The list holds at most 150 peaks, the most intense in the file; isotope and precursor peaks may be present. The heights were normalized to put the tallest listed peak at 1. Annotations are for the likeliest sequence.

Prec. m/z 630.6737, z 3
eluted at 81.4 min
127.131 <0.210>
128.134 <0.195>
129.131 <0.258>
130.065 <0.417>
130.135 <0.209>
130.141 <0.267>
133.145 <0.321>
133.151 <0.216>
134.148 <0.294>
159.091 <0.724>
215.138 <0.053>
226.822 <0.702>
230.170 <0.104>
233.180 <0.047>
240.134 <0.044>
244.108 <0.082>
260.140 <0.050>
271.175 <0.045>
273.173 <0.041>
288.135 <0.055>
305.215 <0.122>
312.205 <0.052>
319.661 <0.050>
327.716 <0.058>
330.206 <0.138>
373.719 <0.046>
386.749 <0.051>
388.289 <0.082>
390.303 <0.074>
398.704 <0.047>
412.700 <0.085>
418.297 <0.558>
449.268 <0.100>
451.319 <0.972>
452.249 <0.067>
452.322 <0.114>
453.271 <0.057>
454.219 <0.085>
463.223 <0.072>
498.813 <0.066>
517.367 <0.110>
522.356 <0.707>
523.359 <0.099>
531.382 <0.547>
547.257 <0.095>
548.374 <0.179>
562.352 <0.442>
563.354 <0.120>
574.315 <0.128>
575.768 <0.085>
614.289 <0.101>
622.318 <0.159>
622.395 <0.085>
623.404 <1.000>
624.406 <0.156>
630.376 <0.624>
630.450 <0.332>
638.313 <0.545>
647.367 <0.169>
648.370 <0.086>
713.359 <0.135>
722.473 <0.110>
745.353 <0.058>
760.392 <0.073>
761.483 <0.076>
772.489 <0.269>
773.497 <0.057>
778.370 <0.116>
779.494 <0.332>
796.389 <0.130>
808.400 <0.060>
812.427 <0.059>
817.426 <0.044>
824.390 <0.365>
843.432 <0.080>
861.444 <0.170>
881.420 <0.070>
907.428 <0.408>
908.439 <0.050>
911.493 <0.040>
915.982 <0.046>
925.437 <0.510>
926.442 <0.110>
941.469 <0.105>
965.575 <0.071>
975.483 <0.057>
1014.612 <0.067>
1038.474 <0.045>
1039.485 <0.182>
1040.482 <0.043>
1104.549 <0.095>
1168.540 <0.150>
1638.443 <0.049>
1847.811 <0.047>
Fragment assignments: {"451.32": "y1 +K[TMTpro]", "522.36": "y2 +A", "623.40": "y3 +T", "312.21": "y3++", "722.47": "y4 +V", "779.49": "y5 +G", "965.58": "y6 +W", "452.25": "b1 +[TMTpro]-M[Oxidation]", "638.31": "b3 +GE", "824.39": "b4 +W", "925.44": "b5 +T", "1168.54": "b7 +WG", "761.48": "y5-H2O", "574.32": "b3-CH4SO", "760.39": "b4-CH4SO", "861.44": "b5-CH4SO", "907.43": "b5-H2O", "1104.55": "b7-CH4SO", "244.11": "internal WG", "260.14": "internal WT-CO", "288.14": "internal WT", "159.09": "Imm-W", "305.22": "intact tag", "127.13": "reporter", "128.13": "reporter", "129.13": "reporter", "130.14": "reporter", "130.14": "reporter", "133.15": "reporter", "133.15": "reporter", "134.15": "reporter", "452.32": "y1 iso1", "523.36": "y2 iso1", "624.41": "y3 iso1", "908.44": "b5-H2O iso1", "926.44": "b5 iso1"}
Candidate: [TMTpro]-M[Oxidation]GEWTWGVTAK[TMTpro]
Estimated confidence: 0.99
Elemental formula: C74[13C]14H134N16[15N]4O23S | Theoretical neutral mass: 1889.0003 Da | Precursor mass error: -0.5 ppm | Matched intensity: 54% | Bond coverage: 9 of 10 | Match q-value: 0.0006 | Species: Bdellovibrio bacteriovorus | Precursor neutral mass: 1888.999 Da | Order not shown by the fragments: G2-E3

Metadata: Organism: Bdellovibrio bacteriovorus HD100. Sample details: strain: HD100 and K-12 MG1655; material: cell pellet; genotype: wild type; medium: Ca/HEPES buffer. Digestion of the proteins employed trypsin. The data come from Orbitrap Fusion Lumos.